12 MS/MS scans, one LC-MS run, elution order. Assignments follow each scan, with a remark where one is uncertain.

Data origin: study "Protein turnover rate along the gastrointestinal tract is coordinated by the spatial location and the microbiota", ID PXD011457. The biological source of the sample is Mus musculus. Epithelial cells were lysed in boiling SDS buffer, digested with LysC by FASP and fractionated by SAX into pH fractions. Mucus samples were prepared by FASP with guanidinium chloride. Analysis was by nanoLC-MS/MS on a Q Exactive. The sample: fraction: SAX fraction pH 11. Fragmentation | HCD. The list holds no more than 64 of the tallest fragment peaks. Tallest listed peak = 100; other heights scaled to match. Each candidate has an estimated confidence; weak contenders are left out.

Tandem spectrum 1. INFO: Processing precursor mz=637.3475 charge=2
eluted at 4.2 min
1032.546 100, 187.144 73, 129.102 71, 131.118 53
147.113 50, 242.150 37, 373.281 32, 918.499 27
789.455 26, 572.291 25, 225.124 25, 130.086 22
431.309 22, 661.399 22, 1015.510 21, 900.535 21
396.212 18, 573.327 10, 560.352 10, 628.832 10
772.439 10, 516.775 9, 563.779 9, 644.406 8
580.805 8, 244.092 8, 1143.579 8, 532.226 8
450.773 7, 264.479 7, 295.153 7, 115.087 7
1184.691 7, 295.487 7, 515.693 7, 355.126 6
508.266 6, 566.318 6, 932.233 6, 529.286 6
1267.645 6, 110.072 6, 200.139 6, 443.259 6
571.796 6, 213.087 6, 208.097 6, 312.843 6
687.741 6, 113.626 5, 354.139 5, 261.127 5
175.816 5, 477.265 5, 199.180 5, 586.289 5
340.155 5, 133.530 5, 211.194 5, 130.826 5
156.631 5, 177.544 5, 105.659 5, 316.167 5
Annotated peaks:
- y1-H2O, 129.102
- y1-NH3, 130.086
- y1, 147.113
- b2-NH3, 225.124
- b2, 242.150
- int. NE, 244.092
- y3, 431.309
- y8-NH3++, 508.266
- y8++, 516.775
- y4, 560.352
- y9-H2O++, 571.796
- y9-NH3++, 572.291
- y9++, 580.805
- p-NH3++, 628.832
- y5, 661.399
- y6, 789.455
- y7, 918.499
- y8-NH3, 1015.510
- y8, 1032.546
- y9-NH3, 1143.579
Interpretation: LQNEQTERKK
Match probability: 0.99
Mods: none
Elemental formula: C52H92N18O19
Stretches of unproven order: R8-K9

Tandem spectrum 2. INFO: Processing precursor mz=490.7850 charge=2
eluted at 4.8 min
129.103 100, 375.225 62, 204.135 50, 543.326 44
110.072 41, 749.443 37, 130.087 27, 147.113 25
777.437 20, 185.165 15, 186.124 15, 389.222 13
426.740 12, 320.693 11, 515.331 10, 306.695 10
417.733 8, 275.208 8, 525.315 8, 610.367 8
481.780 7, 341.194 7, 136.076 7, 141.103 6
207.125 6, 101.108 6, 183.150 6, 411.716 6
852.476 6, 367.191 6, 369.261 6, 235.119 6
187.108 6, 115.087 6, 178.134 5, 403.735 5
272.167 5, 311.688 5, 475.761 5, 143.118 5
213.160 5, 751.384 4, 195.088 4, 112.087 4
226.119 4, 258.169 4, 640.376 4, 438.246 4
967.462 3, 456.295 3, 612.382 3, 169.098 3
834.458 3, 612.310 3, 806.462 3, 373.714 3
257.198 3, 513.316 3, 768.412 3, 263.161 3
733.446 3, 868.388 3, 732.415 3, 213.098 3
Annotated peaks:
- K immonium, 101.108
- H immonium, 110.072
- R-NH3 immonium, 112.087
- y1-H2O, 129.103
- y1-NH3, 130.087
- y1, 147.113
- a2, 185.165
- y2-H2O, 186.124
- y2-NH3, 187.108
- int. HG, 195.088
- y2, 204.135
- int. PH-CO, 207.125
- b2, 213.160
- int. PH, 235.119
- b5-H2O++, 263.161
- b5++, 272.167
- b6-H2O++, 311.688
- b6++, 320.693
- y3, 341.194
- b3, 369.261
- b7++, 389.222
- b8++, 417.733
- y4, 438.246
- b4, 456.295
- p-H2O++, 481.780
- a5, 515.331
- b5-H2O, 525.315
- b5, 543.326
- y6, 612.310
- a6, 612.382
- b6, 640.376
- a7, 749.443
- y7-NH3, 751.384
- y7, 768.412
- b7, 777.437
- a8, 806.462
- b8, 834.458
Interpretation: LVRSSPHGK
Match probability: 0.99
Mods: none
Elemental formula: C42H73N15O12
Stretches of unproven order: L1-V2

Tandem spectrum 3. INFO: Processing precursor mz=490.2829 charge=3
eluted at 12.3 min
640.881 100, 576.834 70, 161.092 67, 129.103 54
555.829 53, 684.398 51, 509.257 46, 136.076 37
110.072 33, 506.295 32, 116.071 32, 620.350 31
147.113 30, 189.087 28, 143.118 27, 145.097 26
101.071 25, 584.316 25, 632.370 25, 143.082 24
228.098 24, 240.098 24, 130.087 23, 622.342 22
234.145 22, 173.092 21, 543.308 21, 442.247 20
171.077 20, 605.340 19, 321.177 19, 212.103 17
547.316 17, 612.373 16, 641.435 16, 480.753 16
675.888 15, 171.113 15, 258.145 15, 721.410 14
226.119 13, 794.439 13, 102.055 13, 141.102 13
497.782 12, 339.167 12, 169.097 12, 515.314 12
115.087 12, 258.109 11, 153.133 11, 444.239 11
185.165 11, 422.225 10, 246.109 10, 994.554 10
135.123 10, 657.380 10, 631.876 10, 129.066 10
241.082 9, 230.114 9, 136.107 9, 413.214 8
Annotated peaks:
- int. GA-CO, 101.071
- H immonium, 110.072
- int. GA, 129.066
- y1-H2O, 129.103
- y1-NH3, 130.087
- int. GL-CO, 143.118
- y1, 147.113
- a2, 161.092
- b2-H2O, 171.077
- int. GL, 171.113
- b2, 189.087
- b3-H2O, 228.098
- b3, 246.109
- y3-NH3, 258.145
- y9-NH3++, 497.782
- y9++, 506.295
- y10-NH3++, 547.316
- y10++, 555.829
- y11++, 612.373
- y12-H2O++, 631.876
- y12-NH3++, 632.370
- y12++, 640.881
- y6-NH3, 657.380
- y13-NH3++, 675.888
- y13++, 684.398
- y7-NH3, 794.439
- y9-NH3, 994.554
Interpretation: TSGLVSLHSRRGAK
Match probability: 0.90
Mods: none
Elemental formula: C61H109N23O19
Stretches of unproven order: S6-A13

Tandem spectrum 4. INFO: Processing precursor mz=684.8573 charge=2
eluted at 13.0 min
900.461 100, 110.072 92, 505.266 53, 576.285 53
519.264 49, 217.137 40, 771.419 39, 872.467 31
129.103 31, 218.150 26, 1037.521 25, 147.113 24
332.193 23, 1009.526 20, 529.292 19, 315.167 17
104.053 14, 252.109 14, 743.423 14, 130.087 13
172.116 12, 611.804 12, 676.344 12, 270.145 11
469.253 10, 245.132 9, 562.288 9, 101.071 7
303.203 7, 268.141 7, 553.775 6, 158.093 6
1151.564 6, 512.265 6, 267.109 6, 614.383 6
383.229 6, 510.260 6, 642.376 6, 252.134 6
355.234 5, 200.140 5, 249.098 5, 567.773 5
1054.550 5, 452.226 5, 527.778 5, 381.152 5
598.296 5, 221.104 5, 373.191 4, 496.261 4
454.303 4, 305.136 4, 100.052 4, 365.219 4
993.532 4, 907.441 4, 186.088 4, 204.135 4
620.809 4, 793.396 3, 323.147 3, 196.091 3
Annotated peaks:
- Q immonium, 101.071
- M immonium, 104.053
- H immonium, 110.072
- y1-H2O, 129.103
- y1-NH3, 130.087
- y1, 147.113
- int. NA-CO, 158.093
- int. NA, 186.088
- y2-H2O, 200.140
- a2, 217.137
- y2, 218.150
- b2, 245.132
- int. EH-H2O, 249.098
- int. HN, 252.109
- int. EH, 267.109
- y3-NH3, 315.167
- int. HNA, 323.147
- y3, 332.193
- b3, 373.191
- int. EHN, 381.152
- y4-NH3, 452.226
- y4, 469.253
- b8-H2O++, 510.260
- b4-NH3, 512.265
- b8++, 519.264
- b4, 529.292
- b9-NH3++, 567.773
- b9++, 576.285
- y5, 598.296
- b10++, 611.804
- a5, 614.383
- b5, 642.376
- p-NH3++, 676.344
- a6, 743.423
- b6, 771.419
- a7, 872.467
- b7, 900.461
- a8, 1009.526
- b8, 1037.521
- b9, 1151.564
Interpretation: MLQRIEEHNAK
Match probability: 0.99
Mods: none
Elemental formula: C57H97N19O18S
Stretches of unproven order: M1-L2

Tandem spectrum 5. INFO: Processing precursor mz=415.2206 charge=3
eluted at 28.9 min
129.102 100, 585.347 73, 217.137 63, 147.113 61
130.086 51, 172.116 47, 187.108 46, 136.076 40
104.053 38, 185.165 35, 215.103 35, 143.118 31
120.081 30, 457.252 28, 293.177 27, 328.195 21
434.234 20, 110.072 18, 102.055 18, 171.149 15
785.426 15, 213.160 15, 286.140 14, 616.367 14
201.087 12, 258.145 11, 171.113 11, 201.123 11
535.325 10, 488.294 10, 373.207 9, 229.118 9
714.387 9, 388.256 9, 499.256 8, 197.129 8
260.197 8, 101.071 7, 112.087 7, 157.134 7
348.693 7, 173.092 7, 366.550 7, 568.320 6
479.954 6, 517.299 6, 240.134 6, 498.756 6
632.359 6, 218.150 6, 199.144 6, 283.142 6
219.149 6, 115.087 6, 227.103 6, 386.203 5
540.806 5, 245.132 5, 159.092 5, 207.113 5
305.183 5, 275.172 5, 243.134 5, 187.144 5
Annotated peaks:
- Q immonium, 101.071
- E immonium, 102.055
- M immonium, 104.053
- R-NH3 immonium, 112.087
- y1-H2O, 129.102
- y1-NH3, 130.086
- y1, 147.113
- a2, 217.137
- b2, 245.132
- int. PGQ, 283.142
- int. DVA, 286.140
- y5++, 293.177
- y6-H2O++, 348.693
- y8-NH3++, 434.234
- y4, 488.294
- y5-NH3, 568.320
- y5, 585.347
- y6, 714.387
- y7, 785.426
Interpretation: MIDVAEPGQRK
Match probability: 0.98
Mods: none
Elemental formula: C52H90N16O17S
Stretches of unproven order: M1-I2, D3-V4, G8-R10

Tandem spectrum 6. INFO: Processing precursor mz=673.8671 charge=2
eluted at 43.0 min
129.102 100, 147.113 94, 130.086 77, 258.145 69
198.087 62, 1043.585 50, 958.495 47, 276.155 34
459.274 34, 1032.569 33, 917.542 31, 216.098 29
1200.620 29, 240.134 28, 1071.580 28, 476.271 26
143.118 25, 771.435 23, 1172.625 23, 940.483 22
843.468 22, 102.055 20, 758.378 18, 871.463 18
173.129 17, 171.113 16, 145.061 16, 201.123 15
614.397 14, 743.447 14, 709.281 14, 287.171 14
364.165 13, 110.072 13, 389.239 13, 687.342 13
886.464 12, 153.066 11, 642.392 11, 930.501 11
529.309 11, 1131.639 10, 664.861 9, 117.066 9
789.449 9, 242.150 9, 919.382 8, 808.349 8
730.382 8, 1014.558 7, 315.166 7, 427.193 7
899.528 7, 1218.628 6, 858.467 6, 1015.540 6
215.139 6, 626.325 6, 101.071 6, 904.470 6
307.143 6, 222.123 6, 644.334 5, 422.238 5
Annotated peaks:
- E immonium, 102.055
- a2, 117.066
- y1-H2O, 129.102
- y1-NH3, 130.086
- int. AV-CO, 143.118
- b2, 145.061
- y1, 147.113
- int. AV, 171.113
- int. IS-CO, 173.129
- b3-H2O, 198.087
- int. IS, 201.123
- b3, 216.098
- y2-H2O, 258.145
- y2, 276.155
- a4, 287.171
- b4, 315.166
- y3, 389.239
- y8++, 459.274
- y4, 476.271
- p-H2O++, 664.861
- b7, 687.342
- a8, 730.382
- b8, 758.378
- a9, 843.468
- b9, 871.463
- y8-H2O, 899.528
- y8, 917.542
- a10, 930.501
- b10-H2O, 940.483
- b10, 958.495
- y9-H2O, 1014.558
- y9-NH3, 1015.540
- y9, 1032.569
- a11, 1043.585
- b11, 1071.580
- y10, 1131.639
- a12, 1172.625
- b12, 1200.620
Interpretation: GSAVDTRAISLEK
Match probability: 0.99
Mods: none
Elemental formula: C56H99N17O21
Stretches of unproven order: G1-S2, T6-R7

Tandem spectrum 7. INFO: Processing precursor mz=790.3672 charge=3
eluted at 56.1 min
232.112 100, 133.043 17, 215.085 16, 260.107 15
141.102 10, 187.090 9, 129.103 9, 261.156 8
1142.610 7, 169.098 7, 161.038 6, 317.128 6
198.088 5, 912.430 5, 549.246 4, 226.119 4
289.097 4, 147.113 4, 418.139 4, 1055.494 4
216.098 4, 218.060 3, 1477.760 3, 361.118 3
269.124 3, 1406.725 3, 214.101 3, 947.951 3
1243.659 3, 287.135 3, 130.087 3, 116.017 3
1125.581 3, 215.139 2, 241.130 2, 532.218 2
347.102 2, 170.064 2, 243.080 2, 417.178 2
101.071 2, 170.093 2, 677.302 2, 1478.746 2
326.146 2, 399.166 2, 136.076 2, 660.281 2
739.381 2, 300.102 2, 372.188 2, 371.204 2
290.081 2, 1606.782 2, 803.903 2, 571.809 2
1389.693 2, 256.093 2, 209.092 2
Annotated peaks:
- Q immonium, 101.071
- y1-H2O, 129.103
- y1-NH3, 130.087
- a1, 133.043
- Y immonium, 136.076
- y1, 147.113
- int. GGT-H2O, 198.088
- int. GGT, 216.098
- int. GC[+57.0215], 218.060
- a2, 232.112
- b2, 260.107
- y2, 261.156
- int. GGTA, 287.135
- int. QC[+57.0215], 289.097
- int. C[+57.0215]E, 290.081
- b3, 317.128
- int. GC[+57.0215]E, 347.102
- int. C[+57.0215]EA, 361.118
- y3-H2O, 371.204
- y3-NH3, 372.188
- int. AGC[+57.0215]E, 418.139
- y4-NH3, 532.218
- y4, 549.246
- y9++, 571.809
- y5-NH3, 660.281
- y5, 677.302
- y12++, 739.381
- y13++, 803.903
- y15++, 912.430
- y16++, 947.951
- y19++, 1055.494
- y9-NH3, 1125.581
- y9, 1142.610
- y10, 1243.659
- y11-NH3, 1389.693
- y11, 1406.725
- y12, 1477.760
Interpretation: C[+57.0215]VGGTAGC[+57.0215]EAYTPRVIQC[+57.0215]QNK
Match probability: 0.99
Mods: carbamidomethylation on C1, carbamidomethylation on C8 and carbamidomethylation on C18
Elemental formula: C96H157N31O33S3
Stretches of unproven order: C1-V2, G4-T5, G7-C8, P13-I16, C18-Q19

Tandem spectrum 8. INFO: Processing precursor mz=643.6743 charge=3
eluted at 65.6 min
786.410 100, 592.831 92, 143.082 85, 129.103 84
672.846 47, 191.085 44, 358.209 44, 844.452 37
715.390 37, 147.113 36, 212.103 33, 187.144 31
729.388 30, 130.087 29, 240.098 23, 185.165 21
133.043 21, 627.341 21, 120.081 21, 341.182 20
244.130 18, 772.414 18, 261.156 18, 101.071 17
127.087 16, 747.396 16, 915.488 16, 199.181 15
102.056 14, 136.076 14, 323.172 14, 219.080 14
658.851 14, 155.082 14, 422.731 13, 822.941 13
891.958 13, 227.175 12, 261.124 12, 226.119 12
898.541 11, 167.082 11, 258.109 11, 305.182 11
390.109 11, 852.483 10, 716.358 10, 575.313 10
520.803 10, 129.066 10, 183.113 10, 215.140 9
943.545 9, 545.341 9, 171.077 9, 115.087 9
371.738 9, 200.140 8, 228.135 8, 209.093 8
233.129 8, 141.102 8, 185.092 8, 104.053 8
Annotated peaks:
- F immonium, 120.081
- y1-H2O, 129.103
- y1-NH3, 130.087
- C(cam) immonium, 133.043
- y1, 147.113
- y2-NH3, 244.130
- y2, 261.156
- y3-NH3, 341.182
- y3, 358.209
- b11++, 592.831
- b12++, 672.846
- b13++, 729.388
- b14++, 786.410
- b8-NH3, 852.483
- b16++, 891.958
Interpretation: FPRARALGVTDC[+57.0215]LNPNK
Match probability: 0.90
Mods: carbamidomethylation on C12
Elemental formula: C83H137N27O24S
Stretches of unproven order: F1-D11

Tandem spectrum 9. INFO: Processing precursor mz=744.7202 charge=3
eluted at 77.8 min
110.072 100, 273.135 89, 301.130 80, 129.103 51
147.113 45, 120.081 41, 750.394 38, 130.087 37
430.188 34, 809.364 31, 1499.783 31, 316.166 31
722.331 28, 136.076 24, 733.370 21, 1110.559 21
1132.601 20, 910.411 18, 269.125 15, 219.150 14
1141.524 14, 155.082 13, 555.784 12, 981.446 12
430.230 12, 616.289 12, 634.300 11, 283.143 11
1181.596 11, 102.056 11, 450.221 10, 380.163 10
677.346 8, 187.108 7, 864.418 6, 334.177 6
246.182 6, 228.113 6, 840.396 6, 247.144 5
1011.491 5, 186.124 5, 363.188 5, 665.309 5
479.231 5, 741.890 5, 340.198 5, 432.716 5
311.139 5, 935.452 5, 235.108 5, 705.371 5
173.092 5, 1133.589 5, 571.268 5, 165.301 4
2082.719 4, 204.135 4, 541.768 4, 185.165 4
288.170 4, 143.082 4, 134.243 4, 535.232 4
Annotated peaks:
- H immonium, 110.072
- F immonium, 120.081
- y1-H2O, 129.103
- y1-NH3, 130.087
- Y immonium, 136.076
- y1, 147.113
- int. PG, 155.082
- int. SV, 187.108
- int. FS, 235.108
- y2, 246.182
- int. PGN, 269.125
- a2, 273.135
- int. YF-CO, 283.143
- b2, 301.130
- int. YF, 311.139
- y6-NH3++, 316.166
- int. FSV, 334.177
- b3-H2O, 430.188
- b4, 535.232
- b5-H2O, 616.289
- b5, 634.300
- a6, 705.371
- b6, 733.370
- y15-NH3++, 741.890
- y15++, 750.394
- y11, 1132.601
- y15, 1499.783
Interpretation: HYFSVVPGNVGSSPRSSDLVK
Match probability: 0.90
Mods: none
Elemental formula: C99H154N28O31
Stretches of unproven order: H1-Y2, F3-S4, P7-V10, G11-L19

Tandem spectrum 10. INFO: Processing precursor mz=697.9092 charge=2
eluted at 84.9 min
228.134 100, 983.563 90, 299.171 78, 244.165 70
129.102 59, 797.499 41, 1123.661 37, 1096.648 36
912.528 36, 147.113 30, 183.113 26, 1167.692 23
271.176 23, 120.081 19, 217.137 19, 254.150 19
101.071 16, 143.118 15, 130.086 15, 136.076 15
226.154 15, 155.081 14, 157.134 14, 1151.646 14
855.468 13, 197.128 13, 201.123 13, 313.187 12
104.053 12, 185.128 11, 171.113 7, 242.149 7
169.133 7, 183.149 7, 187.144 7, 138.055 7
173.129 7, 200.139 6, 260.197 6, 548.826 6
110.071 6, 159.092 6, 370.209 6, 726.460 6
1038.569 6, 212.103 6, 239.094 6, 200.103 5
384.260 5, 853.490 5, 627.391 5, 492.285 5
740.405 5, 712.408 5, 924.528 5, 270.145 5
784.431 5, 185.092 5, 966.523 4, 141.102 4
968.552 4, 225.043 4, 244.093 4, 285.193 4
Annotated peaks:
- a2, 101.071
- y1-H2O, 129.102
- y1-NH3, 130.086
- int. AV-CO, 143.118
- y1, 147.113
- int. AI-CO, 157.134
- int. AV, 171.113
- int. AI, 185.128
- a3, 200.139
- y2-H2O, 226.154
- b3, 228.134
- int. AVA, 242.149
- y2, 244.165
- a4, 271.176
- b4, 299.171
- y10++, 492.285
- y11++, 548.826
- y6, 627.391
- y7, 726.460
- y8, 797.499
- y9, 912.528
- b10, 924.528
- y10, 983.563
- b12, 1038.569
- y11, 1096.648
- a13, 1123.661
- b13, 1151.646
- y12, 1167.692
Interpretation: GAVAIADAVRGGLPK
Match probability: 0.99
Mods: none
Elemental formula: C61H107N19O18
Stretches of unproven order: G1-V3

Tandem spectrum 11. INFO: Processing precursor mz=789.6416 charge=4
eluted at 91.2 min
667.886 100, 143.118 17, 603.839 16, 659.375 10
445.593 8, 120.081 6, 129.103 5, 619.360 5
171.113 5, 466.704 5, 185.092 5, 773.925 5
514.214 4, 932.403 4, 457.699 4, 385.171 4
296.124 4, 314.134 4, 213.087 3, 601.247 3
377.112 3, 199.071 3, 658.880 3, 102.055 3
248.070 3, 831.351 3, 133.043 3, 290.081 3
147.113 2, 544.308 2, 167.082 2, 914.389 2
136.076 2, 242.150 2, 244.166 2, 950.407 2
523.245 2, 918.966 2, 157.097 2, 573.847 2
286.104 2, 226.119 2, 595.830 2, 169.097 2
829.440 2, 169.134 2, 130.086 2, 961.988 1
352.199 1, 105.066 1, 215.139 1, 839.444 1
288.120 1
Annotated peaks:
- E immonium, 102.055
- F immonium, 120.081
- y1-H2O, 129.103
- y1-NH3, 130.086
- C(cam) immonium, 133.043
- a2, 143.118
- y1, 147.113
- int. PS-CO, 157.097
- int. PS-H2O, 167.082
- int. AP, 169.097
- b2, 171.113
- int. PS, 185.092
- int. PD, 213.087
- int. TL, 215.139
- int. SC[+57.0215], 248.070
- int. SEA, 288.120
- int. C[+57.0215]E, 290.081
- int. PSE-H2O, 296.124
- int. PSE, 314.134
- int. SC[+57.0215]E, 377.112
- int. PSEA, 385.171
- y12+++, 445.593
- int. PSEAE, 514.214
- int. PSEAES, 601.247
- y11++, 619.360
- y12-H2O++, 658.880
- y12-NH3++, 659.375
- y12++, 667.886
- y14++, 773.925
- y15-H2O++, 829.440
- y17++, 961.988
Interpretation: GIPSEAESFTTLSC[+57.0215]EPDPPNAPRIANRTK
Match probability: 0.60

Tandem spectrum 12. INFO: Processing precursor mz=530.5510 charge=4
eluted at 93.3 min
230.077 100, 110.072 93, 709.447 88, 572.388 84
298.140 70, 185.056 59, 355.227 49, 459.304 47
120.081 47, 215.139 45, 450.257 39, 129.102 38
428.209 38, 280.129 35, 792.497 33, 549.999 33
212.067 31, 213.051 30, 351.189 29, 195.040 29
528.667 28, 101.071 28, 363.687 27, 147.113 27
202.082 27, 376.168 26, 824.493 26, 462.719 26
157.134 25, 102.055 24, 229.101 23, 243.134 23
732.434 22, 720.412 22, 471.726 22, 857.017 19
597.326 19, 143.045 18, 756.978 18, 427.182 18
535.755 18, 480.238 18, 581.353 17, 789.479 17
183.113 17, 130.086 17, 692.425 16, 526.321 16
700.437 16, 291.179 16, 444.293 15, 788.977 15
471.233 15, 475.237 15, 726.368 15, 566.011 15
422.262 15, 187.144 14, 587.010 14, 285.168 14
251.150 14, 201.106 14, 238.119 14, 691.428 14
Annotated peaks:
- Q immonium, 101.071
- E immonium, 102.055
- H immonium, 110.072
- y1-H2O, 129.102
- y1-NH3, 130.086
- y1, 147.113
- a2, 202.082
- b2-H2O, 212.067
- b2-NH3, 213.051
- b2, 230.077
- y6++, 355.227
- y4, 459.304
- y13+++, 526.321
- y14+++, 549.999
- y5, 572.388
- y6-NH3, 692.425
- y12-CH4SO++, 700.437
- y6, 709.447
- y12++, 732.434
- y13-CH4SO++, 756.978
- y13++, 788.977
- y13++ isotope, 789.479
- y14-CH4SO++, 792.497
- y14++, 824.493
Interpretation: DNLEALQRPM[+15.9949]LLHLVRGK
Match probability: 0.90
Mods: oxidation on M10
Elemental formula: C92H159N29O26S
Stretches of unproven order: D1-N2, L3-E4, Q7-L12, V15-G17
Likely co-fragmented peptide: RGHVFEESQVAGTPMFVVK/4 at m/z 530.28, with b3 351.189, b4 450.257, b5 597.326, y6 720.412, b6 726.368